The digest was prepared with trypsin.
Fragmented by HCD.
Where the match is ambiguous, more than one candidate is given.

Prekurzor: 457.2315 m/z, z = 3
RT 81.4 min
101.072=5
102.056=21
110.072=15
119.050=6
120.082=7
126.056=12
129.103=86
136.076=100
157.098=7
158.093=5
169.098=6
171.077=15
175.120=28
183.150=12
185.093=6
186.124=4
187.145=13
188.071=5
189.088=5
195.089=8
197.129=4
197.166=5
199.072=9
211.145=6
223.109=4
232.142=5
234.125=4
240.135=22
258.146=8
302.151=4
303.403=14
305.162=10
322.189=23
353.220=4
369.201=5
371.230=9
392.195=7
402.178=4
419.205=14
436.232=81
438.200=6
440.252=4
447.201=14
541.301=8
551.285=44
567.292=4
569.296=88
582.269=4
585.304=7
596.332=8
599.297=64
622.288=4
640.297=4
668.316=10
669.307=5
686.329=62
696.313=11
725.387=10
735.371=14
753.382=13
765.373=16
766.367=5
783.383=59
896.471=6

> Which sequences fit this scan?
ESEKLPSYNFR
Match probability: 0.99
Other candidates: none close

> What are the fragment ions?
102.056: a1 | 120.082: imm. F | 136.076: imm. Y | 157.098: internal PS-CO | 158.093: y1-NH3 | 175.120: y1 | 183.150: internal LP-CO | 185.093: internal PS | 189.088: a2 | 199.072: b2-H2O | 211.145: internal LP | 240.135: internal EK-H2O | 258.146: internal EK | 305.162: y2-NH3 | 322.189: y2 | 353.220: internal EKL-H2O | 371.230: internal EKL | 392.195: y6 2+ | 419.205: y3-NH3 | 436.232: y3 | 569.296: b5-H2O | 582.269: y4-NH3 | 599.297: y4 | 668.316: y5-H2O | 669.307: y5-NH3 | 686.329: y5 | 753.382: b7-H2O | 765.373: y6-H2O | 783.383: y6 | 896.471: y7

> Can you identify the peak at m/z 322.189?
The annotation at m/z 322.189 is y2, which stands for the last 2 residues (FR), charge 1+.